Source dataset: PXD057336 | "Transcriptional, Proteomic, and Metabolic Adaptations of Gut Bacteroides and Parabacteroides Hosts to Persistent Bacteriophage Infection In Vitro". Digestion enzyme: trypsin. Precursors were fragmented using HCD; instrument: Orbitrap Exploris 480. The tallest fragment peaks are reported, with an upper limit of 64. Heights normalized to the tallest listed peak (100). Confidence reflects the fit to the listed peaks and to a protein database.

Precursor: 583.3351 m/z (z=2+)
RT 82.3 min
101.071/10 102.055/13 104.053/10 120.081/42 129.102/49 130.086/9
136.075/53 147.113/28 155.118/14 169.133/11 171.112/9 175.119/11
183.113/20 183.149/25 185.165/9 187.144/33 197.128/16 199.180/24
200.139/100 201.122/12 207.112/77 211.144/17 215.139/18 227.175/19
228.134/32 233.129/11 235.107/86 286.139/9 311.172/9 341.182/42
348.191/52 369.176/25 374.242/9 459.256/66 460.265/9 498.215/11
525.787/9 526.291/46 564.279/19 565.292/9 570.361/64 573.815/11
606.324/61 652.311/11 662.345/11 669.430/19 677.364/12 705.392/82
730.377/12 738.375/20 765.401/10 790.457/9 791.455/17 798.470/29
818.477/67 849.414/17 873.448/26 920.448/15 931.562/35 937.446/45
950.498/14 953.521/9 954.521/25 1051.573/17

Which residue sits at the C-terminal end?
Lysine, i.e. K.

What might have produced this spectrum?
AYLLVFPSGAK [99%]

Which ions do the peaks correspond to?
imm. F = 120.081, y1-H2O = 129.102, y1-NH3 = 130.086, imm. Y = 136.075, y1 = 147.113, y2-H2O = 200.139, y2-NH3 = 201.122, a2 = 207.112, b2 = 235.107, b3 = 348.191, y5 = 459.256, y6 = 606.324, y7 = 705.392, y8 = 818.477, y9 = 931.562

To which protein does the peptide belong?
site-specific DNA-methyltransferase (adenine-specific) (DWX27_01970, A0A415NFI4, Bacteroides intestinalis), residues 340 to 350.